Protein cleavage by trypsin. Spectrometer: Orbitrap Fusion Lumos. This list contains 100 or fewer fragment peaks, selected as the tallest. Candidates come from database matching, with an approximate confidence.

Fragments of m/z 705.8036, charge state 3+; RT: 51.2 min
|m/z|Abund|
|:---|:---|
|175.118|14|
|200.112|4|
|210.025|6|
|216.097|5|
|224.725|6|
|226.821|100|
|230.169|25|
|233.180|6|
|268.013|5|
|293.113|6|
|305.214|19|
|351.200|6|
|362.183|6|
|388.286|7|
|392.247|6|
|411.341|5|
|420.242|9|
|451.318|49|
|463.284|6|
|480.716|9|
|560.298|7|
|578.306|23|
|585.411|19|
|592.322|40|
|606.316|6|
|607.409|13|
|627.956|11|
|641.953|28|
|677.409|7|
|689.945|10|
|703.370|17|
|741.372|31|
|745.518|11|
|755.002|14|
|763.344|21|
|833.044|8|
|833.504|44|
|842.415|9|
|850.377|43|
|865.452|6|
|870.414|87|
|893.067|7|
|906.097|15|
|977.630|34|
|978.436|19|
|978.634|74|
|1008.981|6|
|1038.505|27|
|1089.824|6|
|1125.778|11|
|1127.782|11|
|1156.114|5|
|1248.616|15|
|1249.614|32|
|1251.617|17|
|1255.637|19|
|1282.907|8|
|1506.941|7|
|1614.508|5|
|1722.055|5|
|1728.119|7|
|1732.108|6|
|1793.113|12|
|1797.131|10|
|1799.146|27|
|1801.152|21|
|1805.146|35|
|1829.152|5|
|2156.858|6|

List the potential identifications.
#1 [TMTpro]-K[TMTpro]K[TMTpro]LPEGVK[TMTpro], good, 95%

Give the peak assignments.
305.214 [tag ion]; 451.318 [y(1)+]; 585.411 [b(2)++]; 607.409 [y(3)+]; 641.953 [b(3)++]; 689.945 [y(7)++]; 755.002 [b(5)++]; 833.044 [b(7)++]; 833.504 [y(5)+]; 1282.907 [b(3)+]

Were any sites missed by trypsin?
The sequence shows 2: after K1 and K2.

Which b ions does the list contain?
b2, b3, b5 and b7.

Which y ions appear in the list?
y1, y3, y5 and y7.

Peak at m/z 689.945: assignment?
Assignment for m/z 689.945: y(7)++, i.e. the last 7 residues (KLPEGVK), charge 2+.